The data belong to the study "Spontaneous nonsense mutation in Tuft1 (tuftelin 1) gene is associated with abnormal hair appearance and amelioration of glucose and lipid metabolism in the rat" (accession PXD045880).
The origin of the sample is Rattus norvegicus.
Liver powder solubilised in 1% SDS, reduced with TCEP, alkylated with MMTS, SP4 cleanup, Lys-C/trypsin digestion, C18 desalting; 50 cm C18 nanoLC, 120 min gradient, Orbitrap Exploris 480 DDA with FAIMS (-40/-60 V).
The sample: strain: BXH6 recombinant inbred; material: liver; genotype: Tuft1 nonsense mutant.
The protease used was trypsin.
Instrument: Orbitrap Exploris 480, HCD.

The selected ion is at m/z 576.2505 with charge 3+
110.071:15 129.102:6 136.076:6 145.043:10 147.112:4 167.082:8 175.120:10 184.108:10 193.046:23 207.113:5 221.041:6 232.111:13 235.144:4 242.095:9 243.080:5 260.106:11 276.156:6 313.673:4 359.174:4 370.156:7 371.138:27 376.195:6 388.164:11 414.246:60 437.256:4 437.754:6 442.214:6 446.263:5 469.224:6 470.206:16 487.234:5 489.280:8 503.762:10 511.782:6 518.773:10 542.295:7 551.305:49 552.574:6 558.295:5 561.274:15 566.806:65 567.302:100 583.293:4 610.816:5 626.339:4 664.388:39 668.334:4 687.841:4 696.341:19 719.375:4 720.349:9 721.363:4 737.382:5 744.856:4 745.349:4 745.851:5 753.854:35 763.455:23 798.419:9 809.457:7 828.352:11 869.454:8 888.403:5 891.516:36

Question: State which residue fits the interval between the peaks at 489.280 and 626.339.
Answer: Peak-to-peak difference 137.059; matches histidine (H), residue mass 137.059.

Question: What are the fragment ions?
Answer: 110.071 is H immonium, 175.120 is y1, 193.046 is a2, 221.041 is b2, 313.673 is y5^2, 359.174 is y3-NH3, 376.195 is y3, 489.280 is y4, 503.762 is y9^2, 552.574 is y15^3, 561.274 is y10^2, 610.816 is y11^2, 626.339 is y5, 687.841 is y13-NH3^2, 696.341 is y13^2, 744.856 is y14-H2O^2, 745.349 is y14-NH3^2, 745.851 is y14-NH3^2 M+1, 753.854 is y14^2, 798.419 is y7, 828.352 is y15^2, 869.454 is y8

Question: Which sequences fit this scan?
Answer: AC[Methylthio]DGNVDHAATHISNR
How sure: 0.99
Further peaks fit a co-eluting peptide: QMQVLHPAAR/2 at m/z 575.81, with 260.106 is b2, 388.164 is b3, 414.246 is y4, 487.234 is b4, 551.305 is y5, 664.388 is y6, 763.455 is y7, 891.516 is y8